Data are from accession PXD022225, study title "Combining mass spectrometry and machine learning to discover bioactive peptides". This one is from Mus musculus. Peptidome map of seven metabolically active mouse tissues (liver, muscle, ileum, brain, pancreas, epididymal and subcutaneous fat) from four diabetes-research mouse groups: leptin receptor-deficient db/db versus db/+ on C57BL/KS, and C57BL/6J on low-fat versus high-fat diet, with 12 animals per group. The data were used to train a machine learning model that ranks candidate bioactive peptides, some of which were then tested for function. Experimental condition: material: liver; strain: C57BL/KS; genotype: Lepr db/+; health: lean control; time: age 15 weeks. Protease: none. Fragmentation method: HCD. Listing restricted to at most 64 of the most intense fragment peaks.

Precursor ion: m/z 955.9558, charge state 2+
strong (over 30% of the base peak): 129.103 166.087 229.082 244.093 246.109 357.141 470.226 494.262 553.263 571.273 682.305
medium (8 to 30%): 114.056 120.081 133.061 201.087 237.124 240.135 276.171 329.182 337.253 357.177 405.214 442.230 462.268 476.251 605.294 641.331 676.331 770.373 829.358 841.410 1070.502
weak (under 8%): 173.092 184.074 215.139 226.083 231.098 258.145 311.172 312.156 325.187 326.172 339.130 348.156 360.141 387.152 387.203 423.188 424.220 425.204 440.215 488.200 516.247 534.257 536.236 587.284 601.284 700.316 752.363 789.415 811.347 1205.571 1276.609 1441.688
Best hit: [Acetyl]-ADQLTEEQIAEFKEAF
Confidence: 0.99
Also possible: none
Modifications: acetylation on the N-terminus; Precursor mass error: +1.3 ppm; Explained intensity: 76%; Backbone bonds with an ion: 13 of 15; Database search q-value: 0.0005; Measured neutral mass: 1909.897 Da; Order taken from the database: Q8-I9, K13-E14
Matched peaks: 114.056 b1, 120.081 immonium F, 166.087 y1, 201.087 a2, 215.139 internal-LT, 229.082 b2, 231.098 internal-TE, 237.124 y2, 240.135 internal-KE-H2O, 244.093 internal-DQ, 258.145 internal-KE, 276.171 internal-FK, 311.172 internal-KEA-H2O, 329.182 internal-KEA, 339.130 b3-H2O, 348.156 y3-H2O, 357.141 b3, 357.177 internal-DQL, 360.141 internal-TEE, 387.152 internal-EEQ, 387.203 internal-EFK-H2O, 405.214 internal-EFK, 442.230 a4, 470.226 b4, 476.251 y4-H2O, 488.200 internal-TEEQ, 494.262 y4, 534.257 internal-EFKE, 553.263 b5-H2O, 571.273 b5, 641.331 y5, 682.305 b6-H2O, 700.316 b6, 752.363 y6-H2O, 770.373 y6, 811.347 b7-H2O, 829.358 b7, 841.410 y7, 1070.502 b9, 1441.688 y12